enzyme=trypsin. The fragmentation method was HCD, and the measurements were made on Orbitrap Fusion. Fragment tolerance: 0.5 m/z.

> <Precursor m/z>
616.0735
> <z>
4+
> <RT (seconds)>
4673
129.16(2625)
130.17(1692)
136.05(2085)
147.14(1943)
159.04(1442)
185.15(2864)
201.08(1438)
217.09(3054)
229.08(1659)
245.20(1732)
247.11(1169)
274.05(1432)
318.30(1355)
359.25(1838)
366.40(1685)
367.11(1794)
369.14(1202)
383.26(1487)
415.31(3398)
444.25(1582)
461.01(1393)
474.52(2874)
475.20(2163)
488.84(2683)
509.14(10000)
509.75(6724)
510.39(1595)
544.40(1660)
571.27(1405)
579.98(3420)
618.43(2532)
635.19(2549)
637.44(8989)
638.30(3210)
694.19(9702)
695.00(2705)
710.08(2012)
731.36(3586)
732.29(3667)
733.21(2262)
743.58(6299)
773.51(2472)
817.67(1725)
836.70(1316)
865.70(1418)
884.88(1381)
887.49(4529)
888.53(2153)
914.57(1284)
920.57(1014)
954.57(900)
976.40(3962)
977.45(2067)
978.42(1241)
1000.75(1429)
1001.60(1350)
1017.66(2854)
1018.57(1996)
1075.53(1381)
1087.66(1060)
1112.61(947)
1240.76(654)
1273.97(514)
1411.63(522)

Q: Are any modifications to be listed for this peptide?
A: Yes, this peptide has oxidation on M2.

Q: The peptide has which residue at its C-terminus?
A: The residue is lysine (K).

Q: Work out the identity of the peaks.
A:
y1 +K 147.14
y5 618.43
y8 +GVI 887.49
y8 2+ 444.25
y10 +SL 1087.66
y10 2+ 544.40
y11 2+ +A 579.98
y12 2+ +D 637.44
y13 2+ +L 694.19
y14 2+ +V 743.58
y16 2+ +PF 865.70
b5 635.19
b5 2+ 318.30
b6 +P 732.29
b6 2+ 367.11
b7 2+ +P 415.31
b8 +F 976.40
b8 2+ 488.84
b9 +V 1075.53
y1-H2O 129.16
b2-H2O 217.09
y6 or b13 2+ 731.36
b6 isotope 733.21
y8 isotope 888.53
b8 isotope 977.45

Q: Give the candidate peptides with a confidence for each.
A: SM(+15.99)ERDPPFVLDASLGVISRVEK (near certain)

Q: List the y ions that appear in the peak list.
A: y1, y5, y8, y10, y11, y12, y13, y14 and y16.

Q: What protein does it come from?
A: Phosphatidylinositol-3,5-bisphosphate 3-phosphatase MTMR2 (Mtmr2, Q9Z2D1), residues 116 to 137.